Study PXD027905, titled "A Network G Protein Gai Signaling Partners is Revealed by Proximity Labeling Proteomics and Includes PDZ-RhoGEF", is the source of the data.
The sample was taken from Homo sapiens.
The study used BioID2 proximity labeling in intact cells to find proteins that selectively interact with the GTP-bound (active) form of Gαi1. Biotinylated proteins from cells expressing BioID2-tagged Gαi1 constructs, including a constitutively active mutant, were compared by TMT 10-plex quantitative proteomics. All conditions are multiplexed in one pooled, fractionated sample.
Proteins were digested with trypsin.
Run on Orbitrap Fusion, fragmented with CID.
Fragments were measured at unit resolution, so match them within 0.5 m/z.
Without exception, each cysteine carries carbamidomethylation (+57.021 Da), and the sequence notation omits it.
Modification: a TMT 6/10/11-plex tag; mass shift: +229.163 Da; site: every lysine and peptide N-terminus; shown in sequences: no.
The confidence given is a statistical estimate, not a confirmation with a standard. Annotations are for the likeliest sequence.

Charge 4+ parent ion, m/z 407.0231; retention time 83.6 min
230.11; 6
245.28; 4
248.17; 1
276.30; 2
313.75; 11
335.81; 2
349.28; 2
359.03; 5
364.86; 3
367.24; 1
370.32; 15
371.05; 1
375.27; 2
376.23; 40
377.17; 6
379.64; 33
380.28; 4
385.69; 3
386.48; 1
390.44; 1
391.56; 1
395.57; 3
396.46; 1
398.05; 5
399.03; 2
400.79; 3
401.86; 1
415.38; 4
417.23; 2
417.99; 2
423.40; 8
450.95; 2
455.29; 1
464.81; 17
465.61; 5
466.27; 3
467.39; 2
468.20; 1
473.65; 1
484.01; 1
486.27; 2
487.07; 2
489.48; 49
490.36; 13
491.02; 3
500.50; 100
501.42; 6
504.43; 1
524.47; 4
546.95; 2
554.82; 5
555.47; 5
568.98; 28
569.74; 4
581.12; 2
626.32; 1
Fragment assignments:
| m/z | ion |
|---|---|
| 376.23 | y1 +K |
| 489.48 | y2 +L |
| 313.75 | y3²⁺ +H |
| 464.81 | b4²⁺ |
| 500.50 | b5²⁺ +A |
| 568.98 | b6²⁺ +H |
| 379.64 | b6³⁺ |
| 377.17 | y1+i |
| 490.36 | y2+i |
Proposed peptide: KELVAHLK
Conf.: secure, 99%
PTMs: only the fixed ones
Chemical formula: C67[13C]12H136N15[15N]3O17
Monoisotopic mass: 1624.0644 Da
Mass error: -0.7 ppm
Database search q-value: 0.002
Source protein: Endoglin (ENG, P17813)
Organism: Homo sapiens
Precursor neutral mass: 1624.063 Da
Order not fixed by the main ion series: K1-V4